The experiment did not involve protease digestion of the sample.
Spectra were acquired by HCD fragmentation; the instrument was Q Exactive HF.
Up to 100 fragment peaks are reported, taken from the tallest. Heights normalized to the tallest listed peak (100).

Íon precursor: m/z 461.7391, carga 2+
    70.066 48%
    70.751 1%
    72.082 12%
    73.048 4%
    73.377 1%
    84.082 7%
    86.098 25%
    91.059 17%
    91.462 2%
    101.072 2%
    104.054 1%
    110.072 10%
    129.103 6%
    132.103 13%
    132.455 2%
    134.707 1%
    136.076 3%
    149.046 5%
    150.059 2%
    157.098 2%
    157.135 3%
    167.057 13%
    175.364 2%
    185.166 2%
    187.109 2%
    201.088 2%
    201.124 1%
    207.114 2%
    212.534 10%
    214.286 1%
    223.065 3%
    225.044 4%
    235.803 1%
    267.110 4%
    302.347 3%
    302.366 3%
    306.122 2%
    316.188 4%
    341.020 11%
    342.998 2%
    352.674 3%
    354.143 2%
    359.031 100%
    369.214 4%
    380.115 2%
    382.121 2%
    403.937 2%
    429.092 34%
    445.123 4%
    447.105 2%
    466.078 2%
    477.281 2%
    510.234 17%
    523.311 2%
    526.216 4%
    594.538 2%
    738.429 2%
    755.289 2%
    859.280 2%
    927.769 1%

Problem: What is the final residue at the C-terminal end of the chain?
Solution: Leucine or isoleucine (L/I).

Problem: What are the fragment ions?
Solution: 132.10 [y1], 316.19 [y3], 267.11 [b2], 354.14 [b3], 510.23 [b5], 352.67 [b7^2], 201.12 [y2-H2O], 70.07 [imm. P], 72.08 [imm. V], 86.10 [imm. L/I], 110.07 [imm. H]

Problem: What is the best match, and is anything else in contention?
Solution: HESVGPPSL
Est. probability: 98%
Other possibilities: n/a

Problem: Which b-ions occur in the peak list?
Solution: b2, b3, b5 and b7.

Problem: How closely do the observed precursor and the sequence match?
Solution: We calculate m/z 461.7351, so the error is +8.7 ppm.